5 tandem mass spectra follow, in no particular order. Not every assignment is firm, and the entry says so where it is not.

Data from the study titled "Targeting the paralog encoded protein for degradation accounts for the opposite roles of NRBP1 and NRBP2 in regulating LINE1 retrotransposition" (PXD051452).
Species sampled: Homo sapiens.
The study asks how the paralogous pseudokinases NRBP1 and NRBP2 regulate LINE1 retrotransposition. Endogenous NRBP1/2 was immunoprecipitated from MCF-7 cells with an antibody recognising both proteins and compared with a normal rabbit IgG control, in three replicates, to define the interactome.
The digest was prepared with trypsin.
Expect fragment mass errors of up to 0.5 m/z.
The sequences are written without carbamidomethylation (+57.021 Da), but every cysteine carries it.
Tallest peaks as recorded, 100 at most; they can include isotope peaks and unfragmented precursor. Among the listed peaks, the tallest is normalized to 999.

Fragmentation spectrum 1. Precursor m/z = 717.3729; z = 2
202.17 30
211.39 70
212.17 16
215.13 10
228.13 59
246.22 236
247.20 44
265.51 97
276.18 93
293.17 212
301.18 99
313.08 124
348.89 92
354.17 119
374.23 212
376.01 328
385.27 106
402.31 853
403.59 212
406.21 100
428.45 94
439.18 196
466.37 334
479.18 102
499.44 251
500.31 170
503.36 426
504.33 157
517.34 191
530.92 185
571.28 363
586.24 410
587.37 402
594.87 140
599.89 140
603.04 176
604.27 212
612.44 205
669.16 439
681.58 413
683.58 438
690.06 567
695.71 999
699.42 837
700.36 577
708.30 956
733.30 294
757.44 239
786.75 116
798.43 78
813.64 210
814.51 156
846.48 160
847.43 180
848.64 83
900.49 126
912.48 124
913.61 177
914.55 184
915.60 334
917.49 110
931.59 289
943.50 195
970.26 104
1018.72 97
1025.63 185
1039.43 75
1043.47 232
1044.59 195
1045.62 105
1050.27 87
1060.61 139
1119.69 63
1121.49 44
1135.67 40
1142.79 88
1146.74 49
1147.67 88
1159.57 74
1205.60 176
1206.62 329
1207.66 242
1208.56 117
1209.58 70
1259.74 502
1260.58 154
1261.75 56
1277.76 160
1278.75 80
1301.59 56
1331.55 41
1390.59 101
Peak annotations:
y3 402.31
y4 517.34
y8 931.59
y8^2+ 466.37
y9 1060.61
y9^2+ 530.92
y10^2+ 612.44
y11^2+ 669.16
b2 211.39
b3 374.23
b4 503.36
b5 604.27
b6 733.30
b7 846.48
b8 917.49
b11 1259.74
y3-17 385.27
y8-18 913.61
y8-17 914.55
y10-17 1206.62
p-18^2+ 708.30
b4 isotope 504.33
y10-17 isotope 1207.66
b11 isotope 1260.58
Call: [Delta:H(2)C(2)]-ALYETELADARR
Confidence: 90%
Alternatives: none
Precursor mass error: +0.1 ppm; Matched intensity: 36%; Neutral mass: 1432.731 Da; Residues whose order the peaks leave open: A10-R11

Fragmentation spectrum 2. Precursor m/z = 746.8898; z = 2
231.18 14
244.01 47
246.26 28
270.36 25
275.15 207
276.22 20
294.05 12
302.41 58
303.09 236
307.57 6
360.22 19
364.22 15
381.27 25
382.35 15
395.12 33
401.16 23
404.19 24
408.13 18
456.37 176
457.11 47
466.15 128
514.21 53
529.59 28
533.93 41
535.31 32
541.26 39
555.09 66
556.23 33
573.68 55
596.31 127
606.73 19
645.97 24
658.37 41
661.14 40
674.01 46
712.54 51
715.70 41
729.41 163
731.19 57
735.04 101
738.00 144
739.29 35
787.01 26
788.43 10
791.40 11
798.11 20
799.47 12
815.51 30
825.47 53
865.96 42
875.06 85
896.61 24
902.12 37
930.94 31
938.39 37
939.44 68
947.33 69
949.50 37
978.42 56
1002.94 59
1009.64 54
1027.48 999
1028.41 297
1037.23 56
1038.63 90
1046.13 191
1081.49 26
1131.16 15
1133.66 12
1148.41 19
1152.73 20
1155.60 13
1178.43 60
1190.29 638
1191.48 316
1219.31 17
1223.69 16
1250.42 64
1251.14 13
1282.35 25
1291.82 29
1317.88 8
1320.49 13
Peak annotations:
y2 244.01
y4 456.37
y5 555.09
y7 815.51
y9 1027.48
y9^2+ 514.21
y10 1190.29
y10^2+ 596.31
b2 303.09
b3 466.15
b6 825.47
b7 938.39
a2 275.15
a4 535.31
p-18^2+ 738.00
y5 isotope 556.23
y9 isotope 1028.41
y10 isotope 1191.48
Call: [Delta:H(2)C(2)]-IYYPDFIVPDPK
Confidence: 80%
Alternatives: none
Neutral mass: 1491.765 Da

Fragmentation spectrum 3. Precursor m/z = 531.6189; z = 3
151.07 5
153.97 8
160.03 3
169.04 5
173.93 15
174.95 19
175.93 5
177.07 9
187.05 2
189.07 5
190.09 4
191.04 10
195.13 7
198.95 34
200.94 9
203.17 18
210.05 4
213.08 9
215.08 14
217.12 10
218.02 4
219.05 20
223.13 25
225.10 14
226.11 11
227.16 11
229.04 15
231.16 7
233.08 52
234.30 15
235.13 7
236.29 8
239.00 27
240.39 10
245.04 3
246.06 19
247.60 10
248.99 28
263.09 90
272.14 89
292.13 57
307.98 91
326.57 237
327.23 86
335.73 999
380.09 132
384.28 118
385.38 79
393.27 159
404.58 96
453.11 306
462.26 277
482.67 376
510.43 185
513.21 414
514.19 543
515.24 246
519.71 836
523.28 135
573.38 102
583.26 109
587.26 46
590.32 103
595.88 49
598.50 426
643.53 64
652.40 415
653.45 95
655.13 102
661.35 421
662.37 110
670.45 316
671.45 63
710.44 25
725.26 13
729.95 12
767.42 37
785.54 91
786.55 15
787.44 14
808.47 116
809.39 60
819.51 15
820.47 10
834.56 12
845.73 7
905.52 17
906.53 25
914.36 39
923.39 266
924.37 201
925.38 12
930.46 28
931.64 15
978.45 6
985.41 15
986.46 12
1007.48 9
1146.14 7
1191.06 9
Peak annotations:
y2 272.14
y5 573.38
y6 670.45
y6^2+ 335.73
y7 785.54
y7^2+ 393.27
b3 380.09
b5 590.32
b7 808.47
b7^2+ 404.58
b8 923.39
b8^2+ 462.26
y7-18 767.42
y7-18^2+ 384.28
y11-18^2+ 598.50
y12-18^2+ 655.13
b2-18 248.99
b6-18 643.53
b11-18^2+ 595.88
b12-18^2+ or y6-18 652.40
b6 or b12^2+ 661.35
y6 isotope 671.45
y7 isotope 786.55
b7 isotope 809.39
b8 isotope 924.37
Call: [Acetyl]-SHIPLAFDPTSIPR
Confidence: 85%
Alternatives: none
Precursor mass error: -0.6 ppm; Matched intensity: 50%; Neutral mass: 1591.835 Da; Residues whose order the peaks leave open: S1-I3, P4-L5, A6-F7, T10-I12, P13-R14

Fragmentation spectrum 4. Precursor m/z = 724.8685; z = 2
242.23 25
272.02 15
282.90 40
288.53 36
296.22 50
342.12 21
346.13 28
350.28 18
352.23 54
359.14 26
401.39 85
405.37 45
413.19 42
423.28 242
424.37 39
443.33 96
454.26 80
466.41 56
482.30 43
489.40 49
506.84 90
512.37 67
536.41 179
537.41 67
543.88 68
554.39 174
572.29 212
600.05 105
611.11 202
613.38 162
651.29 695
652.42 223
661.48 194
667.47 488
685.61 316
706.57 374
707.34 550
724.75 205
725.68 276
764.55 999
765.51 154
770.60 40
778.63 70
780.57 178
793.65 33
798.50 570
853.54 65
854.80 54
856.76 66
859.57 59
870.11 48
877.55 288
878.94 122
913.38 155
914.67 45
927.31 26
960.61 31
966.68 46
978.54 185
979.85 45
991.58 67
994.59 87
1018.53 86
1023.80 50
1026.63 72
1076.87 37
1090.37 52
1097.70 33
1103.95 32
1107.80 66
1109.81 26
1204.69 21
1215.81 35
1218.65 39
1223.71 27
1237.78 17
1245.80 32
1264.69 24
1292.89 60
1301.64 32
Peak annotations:
y3 423.28
y4 536.41
y5 651.29
y6 764.55
y7 877.55
y8 978.54
b3 342.12
b5 572.29
b6 685.61
b7 798.50
b8 913.38
b9 1026.63
y3-18 405.37
y7-18 859.57
y8-18 960.61
y10-18 1204.69
b6-18 667.47
b7-18 780.57
a4 443.33
b5-18 or y9^2+ 554.39
y3 isotope 424.37
y4 isotope 537.41
y5 isotope 652.42
y6 isotope 765.51
Call: [Delta:H(2)C(2)]-LSDETLIDIM[Oxidation]TR
Confidence: 90%
Alternatives: none
Precursor mass error: -0.3 ppm; Matched intensity: 56%; Neutral mass: 1447.722 Da; Residues whose order the peaks leave open: L1-D3, M10-R12

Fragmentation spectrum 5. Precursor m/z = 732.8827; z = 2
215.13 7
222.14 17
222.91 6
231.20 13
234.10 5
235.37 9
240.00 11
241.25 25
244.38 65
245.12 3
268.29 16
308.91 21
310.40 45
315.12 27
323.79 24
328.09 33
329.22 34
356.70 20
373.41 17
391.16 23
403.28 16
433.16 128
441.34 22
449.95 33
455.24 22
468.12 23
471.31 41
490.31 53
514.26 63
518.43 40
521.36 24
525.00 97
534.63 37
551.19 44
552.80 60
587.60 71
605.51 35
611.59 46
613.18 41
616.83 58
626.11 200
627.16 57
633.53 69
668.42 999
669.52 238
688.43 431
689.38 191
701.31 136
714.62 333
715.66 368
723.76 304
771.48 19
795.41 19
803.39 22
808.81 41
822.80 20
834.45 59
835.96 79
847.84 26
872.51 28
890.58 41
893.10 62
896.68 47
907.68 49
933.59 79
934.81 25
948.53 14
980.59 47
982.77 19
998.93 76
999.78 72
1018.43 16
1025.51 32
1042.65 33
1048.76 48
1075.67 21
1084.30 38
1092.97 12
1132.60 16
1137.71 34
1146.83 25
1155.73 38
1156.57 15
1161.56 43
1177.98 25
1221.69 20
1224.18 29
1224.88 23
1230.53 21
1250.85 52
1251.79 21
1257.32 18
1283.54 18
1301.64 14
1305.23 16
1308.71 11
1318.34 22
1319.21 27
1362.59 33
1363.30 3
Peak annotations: no assignments
Call: not identified
Neutral mass: 1463.751 Da